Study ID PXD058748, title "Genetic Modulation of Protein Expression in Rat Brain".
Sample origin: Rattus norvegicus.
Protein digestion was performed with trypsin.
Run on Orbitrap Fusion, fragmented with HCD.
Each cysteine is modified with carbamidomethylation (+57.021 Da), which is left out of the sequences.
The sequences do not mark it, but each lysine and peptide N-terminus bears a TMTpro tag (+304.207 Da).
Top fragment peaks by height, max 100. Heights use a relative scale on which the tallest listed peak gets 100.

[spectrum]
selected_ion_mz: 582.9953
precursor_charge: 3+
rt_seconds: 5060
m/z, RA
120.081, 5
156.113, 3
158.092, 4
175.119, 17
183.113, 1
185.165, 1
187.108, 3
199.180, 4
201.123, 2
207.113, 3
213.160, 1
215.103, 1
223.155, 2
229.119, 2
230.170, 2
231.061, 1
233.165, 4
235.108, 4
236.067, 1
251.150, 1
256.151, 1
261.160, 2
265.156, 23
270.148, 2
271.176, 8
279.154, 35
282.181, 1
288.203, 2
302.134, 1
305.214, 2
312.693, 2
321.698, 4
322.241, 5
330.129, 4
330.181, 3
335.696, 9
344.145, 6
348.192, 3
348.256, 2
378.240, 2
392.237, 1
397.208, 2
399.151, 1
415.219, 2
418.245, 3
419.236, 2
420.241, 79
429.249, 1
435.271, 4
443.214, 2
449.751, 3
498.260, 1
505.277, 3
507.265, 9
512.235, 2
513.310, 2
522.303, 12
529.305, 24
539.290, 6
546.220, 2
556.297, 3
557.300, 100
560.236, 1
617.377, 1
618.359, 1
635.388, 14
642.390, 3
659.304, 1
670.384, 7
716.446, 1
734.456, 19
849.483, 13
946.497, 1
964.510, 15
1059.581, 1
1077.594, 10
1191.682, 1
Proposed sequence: DHIIDDVISFIR
Est. probability: 99%
Other candidates: none in contention
Modifications: only the fixed ones
Calculated mass: 1745.9637 Da
Intensity explained: 87%
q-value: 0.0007
Protein: Complement component C9 (C9, Q62930)
Location: 427-438
Organism: Rattus norvegicus
Observed mass: 1745.964 Da
Residues whose order the peaks leave open: none
Annotation:
120.081	immonium F
158.092	y1-NH3
175.119	y1
183.113	int. IS-H2O
185.165	int. VI-CO
187.108	int. DV-CO
201.123	int. IS
207.113	int. SF-CO
213.160	int. VI
215.103	int. DV
223.155	int. HI-CO
229.119	int. ID
231.061	int. DD
233.165	int. FI-CO
235.108	int. SF
251.150	int. HI
261.160	int. FI
270.148	b2-H2O(2+)
271.176	y2-NH3
279.154	b2(2+)
288.203	y2
305.214	whole tag
330.129	int. DDV
330.181	int. ISF-H2O
335.696	b3(2+)
344.145	int. IDD
348.192	int. ISF
392.237	b4(2+)
415.219	int. DVIS
418.245	y3-NH3
420.241	b1
435.271	y3
443.214	int. IDDV
449.751	b5(2+)
498.260	b6-H2O(2+)
505.277	y4-NH3
507.265	b6(2+)
522.303	y4
529.305	a2
539.290	b2-H2O
557.300	b2
617.377	y5-H2O
618.359	y5-NH3
635.388	y5
642.390	a3
670.384	b3
716.446	y6-H2O
734.456	y6
849.483	y7
946.497	y8-H2O
964.510	y8
1059.581	y9-H2O
1077.594	y9